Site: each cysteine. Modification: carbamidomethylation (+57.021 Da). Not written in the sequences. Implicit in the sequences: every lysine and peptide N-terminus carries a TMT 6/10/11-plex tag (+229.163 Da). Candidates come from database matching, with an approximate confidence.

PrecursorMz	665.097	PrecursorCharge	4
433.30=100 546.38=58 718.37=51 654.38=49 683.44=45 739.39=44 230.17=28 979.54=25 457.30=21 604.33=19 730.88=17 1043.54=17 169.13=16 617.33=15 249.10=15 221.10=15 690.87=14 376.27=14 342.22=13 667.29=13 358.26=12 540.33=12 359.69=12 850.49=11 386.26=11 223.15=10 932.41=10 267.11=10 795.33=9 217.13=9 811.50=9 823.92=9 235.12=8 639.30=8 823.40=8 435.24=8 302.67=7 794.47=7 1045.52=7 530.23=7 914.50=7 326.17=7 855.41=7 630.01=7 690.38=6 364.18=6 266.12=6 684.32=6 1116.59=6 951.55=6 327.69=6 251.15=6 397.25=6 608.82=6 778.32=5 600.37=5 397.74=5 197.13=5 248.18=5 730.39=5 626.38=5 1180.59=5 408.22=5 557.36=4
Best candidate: GVAM[Oxidation]NPVEHPFGGGNHQHIGK - 99%
PTMs: oxidation on M4; Chemical formula: C111[13C]8H183N33[15N]2O32S; Intensity explained: 79%; Backbone bonds with an ion: 15 of 20; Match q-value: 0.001; Source protein: Large ribosomal subunit protein uL2 (RPL8, P62917); Protein positions: 201-221; Residues whose order the peaks leave open: G1-V2, P6-V7, G12-N15
Identified fragments:
433.30=100(y2) 546.38=58(y3) 718.37=51(b5) 654.38=49(b5-CH4SO) 683.44=45(y4) 739.39=44(y12(2+)) 230.17=28(whole tag) 979.54=25(b8-CH4SO) 457.30=21(b3) 604.33=19(b4) 730.88=17(y12-NH3(2+)) 1043.54=17(b8) 169.13=16(internal PV-CO) 617.33=15(y10(2+)) 249.10=15(internal EH-H2O) 221.10=15(?) 690.87=14(y11(2+)) 376.27=14(y1) 342.22=13(y4(2+)) 667.29=13(?) 358.26=12(a2) 540.33=12(b4-CH4SO) 359.69=12(?) 850.49=11(b7-CH4SO) 386.26=11(b2) 223.15=10(internal HI-CO) 932.41=10(?) 267.11=10(internal EH) 795.33=9(?) 217.13=9(?) 811.50=9(y5) 823.92=9(?) 235.12=8(internal HP) 639.30=8(?) 823.40=8(?) 435.24=8(?) 302.67=7(?) 794.47=7(y5-NH3) 1045.52=7(?) 530.23=7(internal PFGGGN) 914.50=7(b7) 326.17=7(internal PVE) 855.41=7(b15(2+)) 630.01=7(?) 690.38=6(a5) 364.18=6(?) 266.12=6(internal HQ) 684.32=6(?) 1116.59=6(?) 951.55=6(?) 327.69=6(?) 251.15=6(internal HI) 397.25=6(?) 608.82=6(y10-NH3(2+)) 778.32=5(?) 600.37=5(?) 397.74=5(y5-NH3(2+)) 197.13=5(internal PV) 248.18=5(?) 730.39=5(?) 626.38=5(?) 1180.59=5(b9) 408.22=5(?) 557.36=4(?)

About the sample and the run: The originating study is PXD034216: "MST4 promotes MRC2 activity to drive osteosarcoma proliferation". Origin (species): Homo sapiens. Recorded for this sample: strain: SaOS-2; material: osteosarcoma cells; tmt mix: MST4 overexpression and empty vector control, three replicates each. The proteins had been digested by trypsin. Instrument: Orbitrap Fusion; fragmentation: HCD.